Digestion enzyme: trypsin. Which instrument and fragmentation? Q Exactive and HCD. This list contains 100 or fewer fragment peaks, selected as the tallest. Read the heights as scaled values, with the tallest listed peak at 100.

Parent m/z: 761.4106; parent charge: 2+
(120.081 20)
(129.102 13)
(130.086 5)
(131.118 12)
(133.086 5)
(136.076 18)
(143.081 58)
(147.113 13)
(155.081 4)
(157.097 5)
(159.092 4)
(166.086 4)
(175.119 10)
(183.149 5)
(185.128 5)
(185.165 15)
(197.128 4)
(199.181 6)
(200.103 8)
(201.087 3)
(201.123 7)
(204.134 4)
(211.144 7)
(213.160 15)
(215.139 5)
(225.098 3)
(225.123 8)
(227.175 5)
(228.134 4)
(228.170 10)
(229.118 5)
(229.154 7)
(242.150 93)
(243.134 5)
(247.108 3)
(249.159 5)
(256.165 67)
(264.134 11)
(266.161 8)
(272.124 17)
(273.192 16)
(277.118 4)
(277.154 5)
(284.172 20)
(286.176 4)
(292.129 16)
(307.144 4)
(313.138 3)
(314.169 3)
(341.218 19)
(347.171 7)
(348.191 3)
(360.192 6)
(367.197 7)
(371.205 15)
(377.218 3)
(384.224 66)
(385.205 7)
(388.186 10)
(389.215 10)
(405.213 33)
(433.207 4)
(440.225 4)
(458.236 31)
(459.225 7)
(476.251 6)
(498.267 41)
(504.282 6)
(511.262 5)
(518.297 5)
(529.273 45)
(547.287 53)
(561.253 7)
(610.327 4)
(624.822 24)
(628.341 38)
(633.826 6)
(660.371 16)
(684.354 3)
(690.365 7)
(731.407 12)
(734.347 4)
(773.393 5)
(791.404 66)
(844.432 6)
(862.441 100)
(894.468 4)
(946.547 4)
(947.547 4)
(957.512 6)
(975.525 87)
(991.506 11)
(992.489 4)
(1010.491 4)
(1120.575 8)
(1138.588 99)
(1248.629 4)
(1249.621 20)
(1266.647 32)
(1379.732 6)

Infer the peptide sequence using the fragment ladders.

The precursor at m/z 761.4106 with charge 2+ has a neutral mass of 1520.807 Da.

y ladder, starting at 19.018 for water plus a proton, read from the C-terminus:
y1 147.113: +128.095 = K
y2 284.172: +137.059 = H
y3 371.205: +87.033 = S
y4 458.236: +87.031 = S
y5 529.273: +71.037 = A
y6 628.341: +99.068 = V
y7 791.404: +163.063 = Y
y8 862.441: +71.037 = A
y9 975.525: +113.084 = L/I
y10 1138.588: +163.063 = Y
y11 1266.647: +128.059 = Q
y12 1379.732: +113.085 = L/I
From: last y ion; to: whole peptide (MH+); difference: 142.08 = perhaps A + A

b series, N-terminal residue first, counted from a proton (1.007):
b(n) 143.081: +142.074 = perhaps A + A
b(n) 256.165: +113.084 = L/I
b(n) 384.224: +128.059 = Q
b(n) 547.287: +163.063 = Y
b(n) 660.371: +113.084 = L/I
b(n) 731.407: +71.036 = A
b(n) 894.468: +163.061 = Y

Combined: {142.074}LQYLAYVASSHK. These steps give only the mass of each gap. Any L could be I.

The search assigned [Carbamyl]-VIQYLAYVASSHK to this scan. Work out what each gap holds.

- [Carbamyl]-V: calculated 142.074, observed 142.074
Peptide mass: 1520.799 Da (calculated).

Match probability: 0.90
Peak labels: 129.102 = y1-18, 130.086 = y1-17, 136.076 = Imm-Y, 143.081 = b1, 147.113 = y1, 185.128 = internal LA, 225.098 = internal SH, 228.170 = a2, 242.150 = internal IQ, 249.159 = internal YL-28, 256.165 = b2, 264.134 = internal QY-28, 266.161 = y2-18, 277.154 = internal YL, 284.172 = y2, 292.129 = internal QY, 348.191 = internal YLA, 367.197 = b3-17, 371.205 = y3, 384.224 = b3, 405.213 = internal IQY, 440.225 = y4-18, 458.236 = y4, 476.251 = internal QYLA, 511.262 = y5-18, 518.297 = internal IQYL, 529.273 = y5, 547.287 = b4, 610.327 = y6-18, 624.822 = y11-18^2, 628.341 = y6, 633.826 = y11^2, 660.371 = b5, 690.365 = y12^2, 731.407 = b6, 773.393 = y7-18, 791.404 = y7, 844.432 = y8-18, 862.441 = y8, 894.468 = b7, 957.512 = y9-18, 975.525 = y9, 1120.575 = y10-18, 1138.588 = y10, 1248.629 = y11-18, 1249.621 = y11-17, 1266.647 = y11, 1379.732 = y12